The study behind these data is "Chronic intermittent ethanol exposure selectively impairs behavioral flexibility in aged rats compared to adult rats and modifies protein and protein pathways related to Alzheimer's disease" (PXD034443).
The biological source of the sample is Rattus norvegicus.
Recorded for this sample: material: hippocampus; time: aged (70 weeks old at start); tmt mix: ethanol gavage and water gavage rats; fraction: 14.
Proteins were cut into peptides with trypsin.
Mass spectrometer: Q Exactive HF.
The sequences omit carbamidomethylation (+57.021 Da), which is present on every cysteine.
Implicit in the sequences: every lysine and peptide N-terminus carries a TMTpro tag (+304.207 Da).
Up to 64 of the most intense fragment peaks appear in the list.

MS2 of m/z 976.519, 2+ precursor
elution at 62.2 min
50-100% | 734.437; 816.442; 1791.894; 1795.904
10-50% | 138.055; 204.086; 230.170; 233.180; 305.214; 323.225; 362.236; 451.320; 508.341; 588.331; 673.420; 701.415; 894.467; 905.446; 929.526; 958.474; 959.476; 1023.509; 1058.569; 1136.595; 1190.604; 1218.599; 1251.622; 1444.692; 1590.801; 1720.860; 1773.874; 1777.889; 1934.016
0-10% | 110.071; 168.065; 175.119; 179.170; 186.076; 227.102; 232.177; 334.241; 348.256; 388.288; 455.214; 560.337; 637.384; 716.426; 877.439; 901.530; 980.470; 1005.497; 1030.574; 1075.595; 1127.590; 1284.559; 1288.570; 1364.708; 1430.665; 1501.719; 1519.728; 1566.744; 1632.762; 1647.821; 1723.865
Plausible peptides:
1) GPEIDIECPEGK, confident, 99%
Formula: C72[13C]14H140N16[15N]4O28S
Taxon: Rattus norvegicus
Observed mass: 1951.023 Da
Assigned peaks: 451.320 = y1 | 508.341 = y2 | 637.384 = y3 | 734.437 = y4 | 894.467 = y5 | 1023.509 = y6 | 1136.595 = y7 | 1251.622 = y8 | 1364.708 = y9 | 1590.801 = y11 | 362.236 = b1 | 588.331 = b3 | 701.415 = b4 | 816.442 = b5 | 929.526 = b6 | 1058.569 = b7 | 1218.599 = b8 | 1444.692 = b10 | 1501.719 = b11 | 716.426 = y4-H2O | 877.439 = y5-NH3 | 1005.497 = y6-H2O | 334.241 = a1 | 560.337 = a3 | 673.420 = a4 | 901.530 = a6 | 1030.574 = a7 | 1190.604 = a8 | 227.102 = internal PE | 455.214 = internal PEID | 305.214 = cleaved tag